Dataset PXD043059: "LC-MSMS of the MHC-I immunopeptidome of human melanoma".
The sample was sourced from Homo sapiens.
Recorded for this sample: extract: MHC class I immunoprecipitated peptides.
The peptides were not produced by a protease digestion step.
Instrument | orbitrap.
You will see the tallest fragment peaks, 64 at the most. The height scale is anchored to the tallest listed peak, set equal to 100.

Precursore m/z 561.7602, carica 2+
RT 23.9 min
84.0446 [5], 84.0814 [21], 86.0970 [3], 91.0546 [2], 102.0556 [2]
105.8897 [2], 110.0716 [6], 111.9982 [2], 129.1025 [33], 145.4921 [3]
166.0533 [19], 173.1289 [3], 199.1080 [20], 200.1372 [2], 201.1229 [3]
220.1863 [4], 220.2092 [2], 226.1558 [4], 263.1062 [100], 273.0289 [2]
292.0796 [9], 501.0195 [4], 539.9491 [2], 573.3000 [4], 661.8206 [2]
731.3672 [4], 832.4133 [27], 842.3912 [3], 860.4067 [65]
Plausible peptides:
  TVRTDTGEPM[+15.9949] (confidence 99%)
Bonds covered: 5 of 9; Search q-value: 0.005; Protein: Heat shock protein HSP 90-alpha (HSP90AA1, P07900); Organism: Homo sapiens; Residues whose order the peaks leave open: T1-V2, R3-D5, T6-G7
Interpreted peaks: y1 166.0533; y2 263.1062; b2 201.1229; b5 573.3000; b7 731.3672; b8 860.4067; y2-CH4SO 199.1080; b8-H2O 842.3912; a2 173.1289; a8 832.4133; immonium E-H2O 84.0446; immonium E 102.0556